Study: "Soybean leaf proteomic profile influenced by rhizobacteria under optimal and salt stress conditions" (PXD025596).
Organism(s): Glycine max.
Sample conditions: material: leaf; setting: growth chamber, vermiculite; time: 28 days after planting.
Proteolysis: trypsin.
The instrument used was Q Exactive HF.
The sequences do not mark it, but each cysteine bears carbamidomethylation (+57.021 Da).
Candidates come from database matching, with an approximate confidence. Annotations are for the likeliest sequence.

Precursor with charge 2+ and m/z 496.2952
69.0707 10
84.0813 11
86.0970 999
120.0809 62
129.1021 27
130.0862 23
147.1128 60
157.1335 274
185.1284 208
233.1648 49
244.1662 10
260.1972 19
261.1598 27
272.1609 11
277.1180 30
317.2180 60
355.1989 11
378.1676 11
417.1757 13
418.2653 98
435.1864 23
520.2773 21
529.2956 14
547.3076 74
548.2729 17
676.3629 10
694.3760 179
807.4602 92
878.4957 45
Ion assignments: y1 (147.1128); y2 (260.1972); y3 (317.2180); y4 (418.2653); y5 (547.3076); y6 (694.3760); y7 (807.4602); y8 (878.4957); b2 (185.1284); y1-H2O (129.1021); y1-NH3 (130.0862); y5-H2O (529.2956); y6-H2O (676.3629); a2 (157.1335); IF-CO internal (233.1648); IF internal (261.1598); TGI internal (272.1609); FE internal (277.1180); FET internal (378.1676); FETG internal (435.1864); immonium K-NH3 (84.0813); immonium L/I (86.0970); immonium F (120.0809)
Peptide call: LAIFETGIK, secure, 99%
Calculated monoisotopic mass: 990.5750 Da | Precursor neutral mass: 990.576 Da